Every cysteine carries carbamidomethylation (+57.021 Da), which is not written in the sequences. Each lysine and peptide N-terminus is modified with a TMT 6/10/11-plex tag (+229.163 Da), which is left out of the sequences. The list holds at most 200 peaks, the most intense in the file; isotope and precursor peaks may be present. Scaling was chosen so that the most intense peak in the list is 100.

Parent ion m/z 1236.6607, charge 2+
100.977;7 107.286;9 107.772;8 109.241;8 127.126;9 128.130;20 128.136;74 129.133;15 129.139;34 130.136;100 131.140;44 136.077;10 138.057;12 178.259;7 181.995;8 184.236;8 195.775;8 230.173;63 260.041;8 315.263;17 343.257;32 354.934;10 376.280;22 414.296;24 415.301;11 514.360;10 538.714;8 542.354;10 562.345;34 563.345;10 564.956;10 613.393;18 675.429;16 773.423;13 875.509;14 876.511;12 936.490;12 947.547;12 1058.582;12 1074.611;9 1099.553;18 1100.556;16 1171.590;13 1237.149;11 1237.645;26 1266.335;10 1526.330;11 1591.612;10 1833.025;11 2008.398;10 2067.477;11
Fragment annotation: 127.126 [reporter ion]; 128.130 [reporter ion]; 128.136 [reporter ion]; 129.133 [reporter ion]; 129.139 [reporter ion]; 130.136 [reporter ion]; 131.140 [reporter ion]; 136.077 [Y immonium]; 230.173 [intact tag]; 315.263 [a(1)]; 343.257 [b(1)]; 376.280 [y(1)]; 414.296 [b(2)]; 415.301 [b(2) iso1]; 514.360 [a(3)]; 542.354 [b(3)]; 562.345 [y(3)]; 563.345 [y(3) iso1]; 613.393 [b(4)]; 675.429 [y(4)]; 773.423 [b(5)]; 875.509 [y(6)]; 876.511 [y(6) iso1]; 936.490 [b(6)]; 1074.611 [y(8)]; 1099.553 [b(7)]; 1100.556 [b(7) iso1]
Leading candidate: IAQACYYALDQAAELGEK - high
Modified residues: only the fixed ones | Monoisotopic mass: 2471.2772 Da | Error: +12.0 ppm | Intensity explained: 73% | Backbone bonds with an ion: 12 of 17 | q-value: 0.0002 | From protein: Trichohyalin (Tchh, A0A0B4J1F9) | Observed mass: 2471.307 Da

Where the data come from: Conditions of this sample: organism: Mus musculus; material: skin; treatment: vehicle (propylene glycol, ethanol, water); time: 1 week; fraction: 4. Digestion: trypsin. Run on Q Exactive, fragmented with HCD.